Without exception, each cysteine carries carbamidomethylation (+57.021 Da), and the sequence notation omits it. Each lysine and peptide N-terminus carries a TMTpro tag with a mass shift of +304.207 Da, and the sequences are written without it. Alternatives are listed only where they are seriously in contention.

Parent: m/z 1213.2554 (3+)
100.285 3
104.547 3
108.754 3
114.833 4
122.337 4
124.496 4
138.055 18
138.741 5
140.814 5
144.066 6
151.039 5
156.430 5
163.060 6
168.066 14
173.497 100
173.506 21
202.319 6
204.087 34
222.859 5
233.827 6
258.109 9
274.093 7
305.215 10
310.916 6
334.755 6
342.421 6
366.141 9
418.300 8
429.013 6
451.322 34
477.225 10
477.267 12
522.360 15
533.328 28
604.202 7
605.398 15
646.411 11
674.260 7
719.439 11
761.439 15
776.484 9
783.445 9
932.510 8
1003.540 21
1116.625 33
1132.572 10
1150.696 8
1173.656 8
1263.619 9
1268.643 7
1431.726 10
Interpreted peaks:
451.322  y1 +K
522.360  y2 +A
783.445  y4 +NM(+15.99)
1132.572  y7 +DSF
1263.619  y8 +M
418.300  b1 +L
533.328  b2 +D
646.411  b3 +L
761.439  b4 +N(+0.98)
932.510  b6 +GN
1003.540  b7 +A
1116.625  b8 +L
1173.656  b9 +G
1431.726  b11 +EE
605.398  y3-CH4SO
719.439  y4-CH4SO
305.215  tag ion
Plausible peptides:
1. LDLN(+0.98)GNALGEEGCEQLQEVMDSFNM(+15.99)AK - 98%
Mods: deamidation on N4 and oxidation on M25
Chemical formula: C140[13C]14H247N35[15N]4O55S3
Theoretical neutral mass: 3636.7243 Da
Precursor mass error: +5.5 ppm
Explained intensity: 41%
Protein match: Ran GTPase-activating protein 1 (Rangap1, P46061)
Position in protein: 326-352
Protein's organism: Mus musculus
Observed mass: 3636.744 Da
Order not shown by the fragments: G5-N6, G12-V19, D21-F23, N24-M25

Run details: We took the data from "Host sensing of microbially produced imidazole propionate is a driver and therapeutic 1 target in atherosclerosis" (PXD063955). The material is from Mus musculus. The digesting enzyme was trypsin. Spectra were recorded on Orbitrap Fusion using HCD fragmentation.